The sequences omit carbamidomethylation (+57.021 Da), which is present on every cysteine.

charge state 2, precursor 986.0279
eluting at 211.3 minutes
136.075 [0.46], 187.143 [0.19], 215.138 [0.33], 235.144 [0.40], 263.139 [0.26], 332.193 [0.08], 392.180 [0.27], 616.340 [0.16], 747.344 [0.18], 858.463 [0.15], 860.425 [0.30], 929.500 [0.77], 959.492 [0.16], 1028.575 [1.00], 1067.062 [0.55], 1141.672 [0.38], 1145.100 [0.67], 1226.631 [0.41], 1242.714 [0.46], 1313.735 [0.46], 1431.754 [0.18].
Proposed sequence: TLAENEATIVAELNAVQGK (0.55); else ALTENEATIVAELNAVQGK (0.35)
Another sequence also explains some of the peaks.
Measured neutral mass: 1970.041 Da
Labelled peaks for the first candidate:
187.14 → a2
215.14 → b2
332.19 → y3
616.34 → y6
858.46 → y8
929.50 → y9
1028.58 → y10
1141.67 → y11
1242.71 → y12
1313.74 → y13

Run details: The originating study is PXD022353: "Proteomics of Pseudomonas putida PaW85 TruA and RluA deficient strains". Sample: Pseudomonas putida KT2440. Recorded for this sample: strain: PaW85 (KT2440 isogenic); material: whole cells; genotype: rluA deletion; medium: M9 glucose + casamino acids; time: mid-log phase. The digestion used trypsin. Spectrometer: LTQ Orbitrap XL.